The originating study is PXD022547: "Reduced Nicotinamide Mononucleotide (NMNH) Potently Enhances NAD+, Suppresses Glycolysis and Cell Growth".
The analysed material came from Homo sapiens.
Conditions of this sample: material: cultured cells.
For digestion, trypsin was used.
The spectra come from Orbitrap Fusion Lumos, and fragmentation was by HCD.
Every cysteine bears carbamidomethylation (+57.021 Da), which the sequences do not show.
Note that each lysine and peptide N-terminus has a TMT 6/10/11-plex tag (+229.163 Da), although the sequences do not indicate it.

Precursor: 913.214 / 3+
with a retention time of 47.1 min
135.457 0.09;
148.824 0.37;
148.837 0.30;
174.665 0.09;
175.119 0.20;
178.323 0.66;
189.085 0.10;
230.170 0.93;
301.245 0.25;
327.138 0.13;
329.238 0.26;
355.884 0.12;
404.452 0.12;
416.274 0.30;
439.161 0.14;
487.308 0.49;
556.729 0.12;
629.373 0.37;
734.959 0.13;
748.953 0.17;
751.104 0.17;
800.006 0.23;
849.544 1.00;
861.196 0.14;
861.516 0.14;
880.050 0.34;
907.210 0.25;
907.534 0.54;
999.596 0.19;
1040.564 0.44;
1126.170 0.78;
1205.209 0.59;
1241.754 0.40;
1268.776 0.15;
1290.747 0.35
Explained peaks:
y1 +R 175.119
y10 1241.754
y11²⁺ +K 800.006
y12²⁺ +V 849.544
y15²⁺ +QGD 999.596
y18²⁺ +PGV 1126.170
y20²⁺ +SA 1205.209
b1 +V 329.238
b2 +S 416.274
b3 +A 487.308
b9 1040.564
b11²⁺ +VK 748.953
a1 301.245
precursor-H2O³⁺ 907.210
precursor-NH3³⁺ 907.534
cleaved tag 230.170
Rank 1: VSAPGVQGDVKGPQVALKGSR
Probability: 90%
Elemental formula: C112[13C]12H212N31[15N]3O34 | Calculated mass: 2736.6219 Da | Bond coverage: 8 of 20 | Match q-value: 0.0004 | Taxon: Homo sapiens